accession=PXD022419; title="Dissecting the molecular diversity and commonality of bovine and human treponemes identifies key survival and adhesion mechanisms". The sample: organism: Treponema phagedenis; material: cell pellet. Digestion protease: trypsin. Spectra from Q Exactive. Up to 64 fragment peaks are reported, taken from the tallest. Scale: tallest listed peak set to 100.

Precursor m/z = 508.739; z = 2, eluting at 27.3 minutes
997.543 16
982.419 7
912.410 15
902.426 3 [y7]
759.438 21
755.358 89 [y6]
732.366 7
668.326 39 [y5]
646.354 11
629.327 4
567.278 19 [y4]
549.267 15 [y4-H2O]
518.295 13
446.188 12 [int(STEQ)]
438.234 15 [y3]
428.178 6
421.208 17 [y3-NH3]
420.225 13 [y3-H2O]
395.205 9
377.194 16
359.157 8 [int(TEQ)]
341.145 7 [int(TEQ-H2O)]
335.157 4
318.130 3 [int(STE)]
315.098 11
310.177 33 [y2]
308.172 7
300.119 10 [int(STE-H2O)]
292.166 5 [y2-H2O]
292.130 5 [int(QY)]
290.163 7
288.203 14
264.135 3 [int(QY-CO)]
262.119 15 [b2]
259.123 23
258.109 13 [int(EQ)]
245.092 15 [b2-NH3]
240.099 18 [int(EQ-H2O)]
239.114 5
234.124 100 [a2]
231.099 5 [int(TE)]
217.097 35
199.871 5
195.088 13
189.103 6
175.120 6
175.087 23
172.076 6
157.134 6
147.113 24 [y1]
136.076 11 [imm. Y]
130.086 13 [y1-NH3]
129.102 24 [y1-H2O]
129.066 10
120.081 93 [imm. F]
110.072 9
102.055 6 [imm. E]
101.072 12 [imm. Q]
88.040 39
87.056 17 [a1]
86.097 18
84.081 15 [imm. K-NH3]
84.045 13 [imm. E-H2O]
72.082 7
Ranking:
- NFSTEQYK 99%
Intensity explained: 65% | Bond coverage: 7 of 7 | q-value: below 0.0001 | Neutral mass: 1015.463 Da | Order not fixed by the main ion series: none